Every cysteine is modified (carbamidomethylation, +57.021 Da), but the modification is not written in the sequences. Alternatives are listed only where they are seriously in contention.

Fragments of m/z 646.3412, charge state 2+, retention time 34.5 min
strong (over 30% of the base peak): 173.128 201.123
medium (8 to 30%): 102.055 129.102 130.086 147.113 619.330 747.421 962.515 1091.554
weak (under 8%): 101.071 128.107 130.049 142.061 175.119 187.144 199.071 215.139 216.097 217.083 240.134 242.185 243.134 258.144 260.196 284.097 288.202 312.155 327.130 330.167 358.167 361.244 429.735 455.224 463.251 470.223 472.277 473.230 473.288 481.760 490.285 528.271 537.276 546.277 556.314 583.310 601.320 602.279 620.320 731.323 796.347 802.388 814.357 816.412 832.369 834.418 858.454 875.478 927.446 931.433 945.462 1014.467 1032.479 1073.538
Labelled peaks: 147.11 -> y1 +K | 260.20 -> y2 +I | 361.24 -> y3 +T | 490.29 -> y4 +E | 619.33 -> y5 +E | 747.42 -> y6 +K | 875.48 -> y7 +Q | 962.52 -> y8 +S | 481.76 -> y8++ | 1091.55 -> y9 +E | 546.28 -> y9++ | 201.12 -> b2 +SL | 330.17 -> b3 +E | 802.39 -> b7 | 931.43 -> b8 +E | 1032.48 -> b9 +T | 129.10 -> y1-H2O | 130.09 -> y1-NH3 | 242.19 -> y2-H2O | 472.28 -> y4-H2O | 601.32 -> y5-H2O | 858.45 -> y7-NH3 | 429.74 -> y7-NH3++ | 1073.54 -> y9-H2O | 537.28 -> y9-H2O++ | 312.16 -> b3-H2O | 1014.47 -> b9-H2O | 173.13 -> a2 | 187.14 -> int TI-CO | 199.07 -> int ES-H2O | 215.14 -> int TI | 216.10 -> int SQ | 217.08 -> int ES | 240.13 -> int KE-H2O | 243.13 -> int LE | 258.14 -> int KE | 101.07 -> Imm-Q | 102.06 -> Imm-E
Peptide matches:
1. SLESQKEETIK (very strong)
Modified residues: none
Molecular formula: C54H94N14O22
Theoretical neutral mass: 1290.6667 Da
Precursor mass error: +0.9 ppm
Share of listed intensity explained: 84%
Backbone bonds with an ion: 9 of 10
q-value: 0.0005
Observed mass: 1290.668 Da
Cleavage: one end was not made by the enzyme

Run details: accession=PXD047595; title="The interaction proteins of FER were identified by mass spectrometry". The sample comes from Arabidopsis thaliana. Sample details: genotype: FER-GFP transgenic; treatment: FER-GFP pull-down. The sample was digested using trypsin. Fragmentation by HCD; spectra measured on Q Exactive Plus.